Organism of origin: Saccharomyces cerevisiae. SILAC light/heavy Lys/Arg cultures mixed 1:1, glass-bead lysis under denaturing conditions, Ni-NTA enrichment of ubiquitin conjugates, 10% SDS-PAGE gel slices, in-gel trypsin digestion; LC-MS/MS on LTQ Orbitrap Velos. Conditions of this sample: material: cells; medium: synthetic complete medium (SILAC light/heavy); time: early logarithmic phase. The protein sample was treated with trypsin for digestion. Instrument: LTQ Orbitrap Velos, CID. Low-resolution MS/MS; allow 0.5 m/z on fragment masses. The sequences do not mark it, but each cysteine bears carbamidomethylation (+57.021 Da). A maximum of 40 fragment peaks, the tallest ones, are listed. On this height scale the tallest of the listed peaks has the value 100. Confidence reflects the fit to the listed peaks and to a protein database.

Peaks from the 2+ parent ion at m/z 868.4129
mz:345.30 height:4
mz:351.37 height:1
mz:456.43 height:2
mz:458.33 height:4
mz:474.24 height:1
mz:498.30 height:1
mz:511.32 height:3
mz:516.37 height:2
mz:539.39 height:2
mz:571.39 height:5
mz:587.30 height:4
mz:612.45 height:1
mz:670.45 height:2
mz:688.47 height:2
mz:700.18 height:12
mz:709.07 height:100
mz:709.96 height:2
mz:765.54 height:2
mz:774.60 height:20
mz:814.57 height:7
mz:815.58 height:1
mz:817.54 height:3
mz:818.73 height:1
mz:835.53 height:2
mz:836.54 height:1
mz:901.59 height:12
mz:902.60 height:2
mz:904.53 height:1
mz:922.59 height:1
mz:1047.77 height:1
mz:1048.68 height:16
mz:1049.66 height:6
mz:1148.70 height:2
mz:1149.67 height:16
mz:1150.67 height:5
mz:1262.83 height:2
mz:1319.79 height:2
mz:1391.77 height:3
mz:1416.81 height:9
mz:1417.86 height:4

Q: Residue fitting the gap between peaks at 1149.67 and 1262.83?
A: They sit 113.16 apart, and that matches leucine or isoleucine (L/I) (residue mass 113.08).

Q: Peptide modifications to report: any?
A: Yes, report a heavy SILAC label on R15.

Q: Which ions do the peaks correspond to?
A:
mz,ion
345.30,y2
458.33,y3
571.39,y4
814.57,y6
901.59,y7
1048.68,y8
1149.67,y9
1262.83,y10
1416.81,y12
709.07,y12^2+
774.60,y13^2+
587.30,b6
688.47,b7
835.53,b8
922.59,b9
1391.77,b13
700.18,y12-H2O^2+
670.45,b7-H2O
817.54,b8-H2O
904.53,b9-H2O
1148.70,b11-NH3
815.58,y6 13C
818.73,b8-H2O 13C
836.54,b8 13C
902.60,y7 13C
1049.66,y8 13C
1150.67,y9 13C
1417.86,y12 13C

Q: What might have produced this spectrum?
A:
1) GMMPGLTFSNELICR[Label:13C(6)15N(4)] (almost certain, 99%)